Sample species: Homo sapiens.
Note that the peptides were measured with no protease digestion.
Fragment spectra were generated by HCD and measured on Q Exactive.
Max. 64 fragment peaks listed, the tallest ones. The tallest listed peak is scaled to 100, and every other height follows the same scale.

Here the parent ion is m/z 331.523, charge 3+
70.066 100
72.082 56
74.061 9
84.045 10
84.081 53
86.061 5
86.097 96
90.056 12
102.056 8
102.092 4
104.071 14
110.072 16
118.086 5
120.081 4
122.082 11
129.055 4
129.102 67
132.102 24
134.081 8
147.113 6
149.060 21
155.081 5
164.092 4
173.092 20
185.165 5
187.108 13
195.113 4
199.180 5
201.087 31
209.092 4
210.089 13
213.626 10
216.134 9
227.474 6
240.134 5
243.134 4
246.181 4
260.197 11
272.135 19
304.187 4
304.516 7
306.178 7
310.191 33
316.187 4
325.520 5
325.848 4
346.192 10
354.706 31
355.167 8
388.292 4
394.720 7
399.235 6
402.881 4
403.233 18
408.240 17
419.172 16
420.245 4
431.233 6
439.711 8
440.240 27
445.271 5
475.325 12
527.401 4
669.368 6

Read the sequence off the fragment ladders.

The precursor sits at m/z 331.523 with charge 3+, so the neutral mass is 991.547 Da.

y series (read from the C-terminus; start 19.018, water plus a proton):
y1 132.102: +113.084 = L/I
y2 260.197: +128.095 = K
y3 388.292: +128.095 = K
y4 475.325: +87.033 = S
Beyond the last y ion, up to the whole peptide (MH+): 517.23 = a gap, not read here

The b ladder begins at 1.007 (a proton) and is read from the N-terminus:
b2 272.135: +271.128 = a gap that could be D + R
b3 419.172: +147.037 = M(+15.99)

Joining the ladders at b 419.172 and y 475.325: 99.06 = V

Combined: (271.128 Da)M[Oxidation]VSKKL. These steps give only the mass of each gap. I and L are not distinguished.

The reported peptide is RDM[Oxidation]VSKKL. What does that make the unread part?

271.128 Da is RD, whose residues add up to 271.128.
The peptide's calculated mass is 991.548 Da.

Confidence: 0.99
Marked peaks:
  72.082 V immonium
  84.081 K-NH3 immonium
  86.097 L/I immonium
  132.102 y1
  201.087 b3-H2O²⁺
  210.089 b3²⁺
  260.197 y2
  272.135 b2
  310.191 precursor-CH4SO³⁺
  325.520 precursor-H2O³⁺
  325.848 precursor-NH3³⁺
  388.292 y3
  419.172 b3
  431.233 b7²⁺
  475.325 y4
  669.368 b6-CH4SO